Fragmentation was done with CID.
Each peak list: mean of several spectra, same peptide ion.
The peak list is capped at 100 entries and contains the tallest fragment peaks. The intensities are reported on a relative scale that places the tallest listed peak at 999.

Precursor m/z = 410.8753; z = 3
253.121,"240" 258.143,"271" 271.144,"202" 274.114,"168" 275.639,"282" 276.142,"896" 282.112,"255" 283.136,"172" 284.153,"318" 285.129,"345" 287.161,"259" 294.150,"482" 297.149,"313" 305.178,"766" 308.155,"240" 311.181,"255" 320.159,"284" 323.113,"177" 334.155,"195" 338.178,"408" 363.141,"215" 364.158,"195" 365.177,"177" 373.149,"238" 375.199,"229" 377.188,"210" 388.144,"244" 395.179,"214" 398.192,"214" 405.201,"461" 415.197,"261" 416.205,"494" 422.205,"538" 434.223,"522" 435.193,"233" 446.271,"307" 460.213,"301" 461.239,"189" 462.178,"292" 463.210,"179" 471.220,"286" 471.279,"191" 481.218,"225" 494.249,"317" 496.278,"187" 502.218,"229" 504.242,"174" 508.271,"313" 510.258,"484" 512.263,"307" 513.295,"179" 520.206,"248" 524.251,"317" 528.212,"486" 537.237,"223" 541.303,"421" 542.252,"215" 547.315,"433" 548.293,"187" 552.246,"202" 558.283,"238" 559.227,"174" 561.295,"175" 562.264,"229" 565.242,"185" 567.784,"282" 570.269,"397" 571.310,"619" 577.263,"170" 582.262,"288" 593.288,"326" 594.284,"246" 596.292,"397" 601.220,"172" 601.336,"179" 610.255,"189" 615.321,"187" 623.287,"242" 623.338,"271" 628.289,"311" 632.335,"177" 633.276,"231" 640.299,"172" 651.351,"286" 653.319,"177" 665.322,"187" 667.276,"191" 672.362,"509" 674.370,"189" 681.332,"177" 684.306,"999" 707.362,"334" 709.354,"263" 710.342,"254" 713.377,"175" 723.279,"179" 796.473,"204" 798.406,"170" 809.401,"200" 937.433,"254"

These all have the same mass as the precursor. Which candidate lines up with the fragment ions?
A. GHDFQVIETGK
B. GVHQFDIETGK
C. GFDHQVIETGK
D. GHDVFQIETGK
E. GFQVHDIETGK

B, namely GVHQFDIETGK. b and y ions matched to peaks: 5 for A, 9 for B, 4 for C, 6 for D and 4 for E.

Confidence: almost certain
Matched peaks: 276.142 is b3-H2O | 287.161 is y3-H2O | 294.150 is b3 | 305.178 is y3 | 334.155 is b6-NH3++ | 405.201 is y7++ | 416.205 is y4-H2O | 422.205 is b4 | 434.223 is y4 | 460.213 is y8-H2O++ | 504.242 is int(QFDI) | 512.263 is int(VHQF) | 528.212 is int(HQFD) | 547.315 is y5 | 552.246 is b5-NH3 | 667.276 is b6-NH3 | 684.306 is b6 | 809.401 is y7 | 937.433 is y8